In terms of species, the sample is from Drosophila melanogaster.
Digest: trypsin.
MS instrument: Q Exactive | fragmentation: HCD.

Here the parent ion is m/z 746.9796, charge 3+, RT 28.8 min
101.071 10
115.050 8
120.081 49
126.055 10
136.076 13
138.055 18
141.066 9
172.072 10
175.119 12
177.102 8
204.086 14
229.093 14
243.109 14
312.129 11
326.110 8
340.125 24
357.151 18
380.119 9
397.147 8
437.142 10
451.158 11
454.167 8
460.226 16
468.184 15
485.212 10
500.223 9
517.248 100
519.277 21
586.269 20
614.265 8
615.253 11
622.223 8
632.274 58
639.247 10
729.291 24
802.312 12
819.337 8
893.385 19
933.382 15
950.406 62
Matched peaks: y1 at 175.119, y4 at 460.226, y5 at 517.248, y6 at 632.274, y8 at 893.385, y9 at 950.406, b4 at 243.109, b5 at 357.151, b6 at 485.212, b9 at 819.337, b11 at 933.382, y5-NH3 at 500.223, y6-NH3 at 615.253, y7-NH3 at 729.291, b5-NH3 at 340.125, b6-NH3 at 468.184, b8-NH3 at 639.247, b9-NH3 at 802.312, a2 at 101.071, int GG at 115.050, int GN at 172.072, int NN at 229.093, imm(F) at 120.081, imm(Y) at 136.076
Putative peptide: AGGGNQGNYGGNNQGFNN(+0.98)GGNNR (0.99)
Modified residues: deamidation on N18
Precursor error: -0.6 ppm
Share of listed intensity explained: 75%
Bonds covered: 11 of 22
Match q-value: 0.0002
Precursor neutral mass: 2237.917 Da
Stretches of unproven order: A1-G4, G7-Y9, N12-Q14, F16-N17, G20-N22